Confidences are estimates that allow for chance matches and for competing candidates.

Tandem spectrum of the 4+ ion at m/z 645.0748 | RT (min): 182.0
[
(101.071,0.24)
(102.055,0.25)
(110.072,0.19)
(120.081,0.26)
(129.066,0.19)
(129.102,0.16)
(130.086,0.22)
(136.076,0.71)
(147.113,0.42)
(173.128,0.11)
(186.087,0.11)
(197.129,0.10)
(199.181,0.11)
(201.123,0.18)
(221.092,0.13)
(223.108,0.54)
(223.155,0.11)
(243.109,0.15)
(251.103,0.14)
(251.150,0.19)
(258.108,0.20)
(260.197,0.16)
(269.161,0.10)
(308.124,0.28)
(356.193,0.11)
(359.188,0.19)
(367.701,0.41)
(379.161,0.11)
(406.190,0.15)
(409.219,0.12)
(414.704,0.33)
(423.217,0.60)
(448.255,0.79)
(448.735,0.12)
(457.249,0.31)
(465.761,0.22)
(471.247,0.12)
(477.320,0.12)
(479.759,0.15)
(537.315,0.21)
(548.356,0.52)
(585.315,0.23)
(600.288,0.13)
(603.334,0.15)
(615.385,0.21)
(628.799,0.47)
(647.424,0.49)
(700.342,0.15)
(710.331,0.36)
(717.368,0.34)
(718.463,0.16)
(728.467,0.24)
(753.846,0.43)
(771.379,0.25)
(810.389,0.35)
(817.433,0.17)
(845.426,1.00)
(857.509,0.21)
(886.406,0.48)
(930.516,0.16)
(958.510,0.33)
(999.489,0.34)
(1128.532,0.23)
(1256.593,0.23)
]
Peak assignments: Q immonium 101.07; E immonium 102.06; H immonium 110.07; F immonium 120.08; internal GA 129.07; y1-H2O 129.10; y1-NH3 130.09; Y immonium 136.08; y1 147.11; internal AN 186.09; a2 201.12; internal YG 221.09; internal SY-CO 223.11; internal NQ 243.11; internal SY 251.10; internal GAE 258.11; internal SYG 308.12; internal NQI 356.19; b6 2+ 359.19; internal SYGA 379.16; b7-NH3 2+ 414.70; b7 2+ 423.22; y4 448.26; b8-NH3 2+ 471.25; b8 2+ 479.76; y5 585.32; y11 2+ 600.29; y12 2+ 628.80; y6 700.34; y13 2+ 710.33; b6 717.37; y14 2+ 753.85; y7 771.38; y15 2+ 810.39; a7 817.43; b7 845.43; y8 886.41; a8 930.52; b8 958.51; y9 999.49; y10 1128.53; y12 1256.59
Rank 1: LDRFANQILSYGAELDADHPGFK
Est. probability: 99%
PTMs: none
Explained intensity: 73%
Bonds covered: 15 of 22
Organism: Homo sapiens
Observed mass: 2576.270 Da
Order not fixed by the main ion series: L1-N6, P20-F22

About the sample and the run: The sample was taken from Homo sapiens. Experimental condition: method: Q Exactive, LC-MS/MS. Which fragmentation method? HCD.